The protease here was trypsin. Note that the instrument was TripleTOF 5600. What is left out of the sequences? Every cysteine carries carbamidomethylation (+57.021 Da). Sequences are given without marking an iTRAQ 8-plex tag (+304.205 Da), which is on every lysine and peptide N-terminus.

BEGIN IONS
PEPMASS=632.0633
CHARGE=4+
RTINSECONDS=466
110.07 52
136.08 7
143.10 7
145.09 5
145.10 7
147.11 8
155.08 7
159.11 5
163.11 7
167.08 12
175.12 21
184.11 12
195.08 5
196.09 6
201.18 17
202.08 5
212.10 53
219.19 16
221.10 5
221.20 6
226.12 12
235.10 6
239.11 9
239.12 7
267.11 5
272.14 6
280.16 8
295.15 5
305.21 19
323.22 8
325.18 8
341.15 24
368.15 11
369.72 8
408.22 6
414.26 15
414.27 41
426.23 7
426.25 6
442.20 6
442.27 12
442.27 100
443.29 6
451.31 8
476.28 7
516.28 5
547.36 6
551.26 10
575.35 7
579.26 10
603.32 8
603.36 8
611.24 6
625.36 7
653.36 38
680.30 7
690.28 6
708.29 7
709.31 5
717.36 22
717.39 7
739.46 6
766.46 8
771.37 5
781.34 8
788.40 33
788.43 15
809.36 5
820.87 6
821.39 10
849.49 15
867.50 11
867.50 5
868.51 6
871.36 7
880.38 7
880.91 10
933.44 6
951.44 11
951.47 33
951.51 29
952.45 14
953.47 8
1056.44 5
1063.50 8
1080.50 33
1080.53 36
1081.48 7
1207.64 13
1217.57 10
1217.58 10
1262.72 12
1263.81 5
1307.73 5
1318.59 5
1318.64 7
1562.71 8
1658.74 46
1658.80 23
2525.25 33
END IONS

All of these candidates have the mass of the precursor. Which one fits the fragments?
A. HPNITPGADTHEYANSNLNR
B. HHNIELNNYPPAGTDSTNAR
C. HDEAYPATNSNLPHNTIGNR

A, HPNITPGADTHEYANSNLNR. The counts of b and y ions that match are 15 for A, 4 for B and 2 for C.

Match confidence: high
Fragment ions: 442.27 [b1]; 212.10 [internal PN]; 110.07 [imm H]; 1658.74 [y15]; 414.27 [a1]; 653.36 [b3]; 951.47 [y8]; 1080.50 [y9]; 2525.25 [precursor]; 788.40 [y7]; 341.15 [internal PGAD]; 717.36 [y6]; 175.12 [y1]; 305.21 [cleaved tag]; 849.49 [b5-H2O]; 1207.64 [b9]; 226.12 [internal PGA]; 184.11 [internal PN-CO]; 867.50 [b5]; 1217.57 [y10]; 325.18 [internal PNI]; 953.47 [b15-NH3^2+]; 766.46 [b4]; 1063.50 [y9-NH3]; 603.32 [y5]; 781.34 [y14^2+]; 136.08 [imm Y]; 155.08 [internal PG]; 820.87 [y15-H2O^2+]; 933.44 [y8-H2O]; 272.14 [y2-NH3]; 267.11 [internal HE]; 771.37 [y7-NH3]; 1318.59 [y11]